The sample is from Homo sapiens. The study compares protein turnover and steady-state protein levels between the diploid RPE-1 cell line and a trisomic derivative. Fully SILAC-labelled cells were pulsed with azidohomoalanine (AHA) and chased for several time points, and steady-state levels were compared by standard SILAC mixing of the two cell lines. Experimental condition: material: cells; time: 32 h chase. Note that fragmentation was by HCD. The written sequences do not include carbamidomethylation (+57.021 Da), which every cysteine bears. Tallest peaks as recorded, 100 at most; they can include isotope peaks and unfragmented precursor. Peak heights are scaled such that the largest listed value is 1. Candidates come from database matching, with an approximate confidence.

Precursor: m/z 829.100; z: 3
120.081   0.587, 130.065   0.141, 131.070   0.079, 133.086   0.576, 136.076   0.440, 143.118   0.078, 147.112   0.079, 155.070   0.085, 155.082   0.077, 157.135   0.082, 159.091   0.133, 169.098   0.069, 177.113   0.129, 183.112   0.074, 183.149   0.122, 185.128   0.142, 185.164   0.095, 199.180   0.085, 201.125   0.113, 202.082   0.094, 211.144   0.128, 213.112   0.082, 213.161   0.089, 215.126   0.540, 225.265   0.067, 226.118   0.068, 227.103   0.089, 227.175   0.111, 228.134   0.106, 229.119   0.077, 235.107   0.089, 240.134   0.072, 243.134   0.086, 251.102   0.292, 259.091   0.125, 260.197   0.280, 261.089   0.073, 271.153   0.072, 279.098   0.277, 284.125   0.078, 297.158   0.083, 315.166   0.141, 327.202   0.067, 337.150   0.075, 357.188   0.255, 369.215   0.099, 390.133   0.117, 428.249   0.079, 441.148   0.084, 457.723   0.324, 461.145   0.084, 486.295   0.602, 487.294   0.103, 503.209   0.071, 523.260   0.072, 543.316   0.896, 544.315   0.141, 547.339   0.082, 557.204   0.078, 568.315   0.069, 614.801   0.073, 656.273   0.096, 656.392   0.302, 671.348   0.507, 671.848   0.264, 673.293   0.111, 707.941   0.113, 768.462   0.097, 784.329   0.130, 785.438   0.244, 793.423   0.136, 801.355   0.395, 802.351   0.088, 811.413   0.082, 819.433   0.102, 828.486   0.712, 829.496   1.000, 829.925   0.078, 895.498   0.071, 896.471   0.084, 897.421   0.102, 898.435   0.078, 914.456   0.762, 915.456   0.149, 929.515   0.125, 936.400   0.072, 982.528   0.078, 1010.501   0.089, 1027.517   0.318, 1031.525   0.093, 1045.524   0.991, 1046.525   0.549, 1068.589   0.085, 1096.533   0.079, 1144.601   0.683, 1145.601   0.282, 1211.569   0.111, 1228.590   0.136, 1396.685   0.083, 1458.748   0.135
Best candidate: LCGNEVQILSNLVMEELGPELK
How sure: 0.90
Calculated mass: 2484.2604 Da | Matched intensity: 51% | Stretches of unproven order: L1-V6, S10-N11, M14-E15, P19-E20
What each peak is: 147.112: y1; 260.197: y2; 486.295: y4; 543.316: y5; 656.392: y6; 785.438: y7; 1045.524: y9; 523.260: y9++; 1144.601: y10; 1458.748: y13; 673.293: b6; 801.355: b7; 914.456: b8; 1027.517: b9; 1228.590: b11; 896.471: y8-H2O; 557.204: b5-NH3; 656.273: b6-NH3; 784.329: b7-NH3; 897.421: b8-NH3; 1010.501: b9-NH3; 1096.533: b10-H2O; 1211.569: b11-NH3; 155.082: int GP; 183.112: int LS-H2O; 185.164: int LV-CO; 199.180: int IL-CO; 201.125: int LS; 202.082: int SN; 213.161: int LV; 227.103: int PE; 227.175: int IL; 228.134: int VQ; 229.119: int EV; 243.134: int EL; 259.091: int EE; 261.089: int ME; 284.125: int GPE; 315.166: int LSN; 327.202: int NLV; 390.133: int MEE; 428.249: int ILSN; 461.145: int CGNE; 487.294: y4 13C; 544.315: y5 13C; 915.456: b8 13C; 1046.525: y9 13C; 1145.601: y10 13C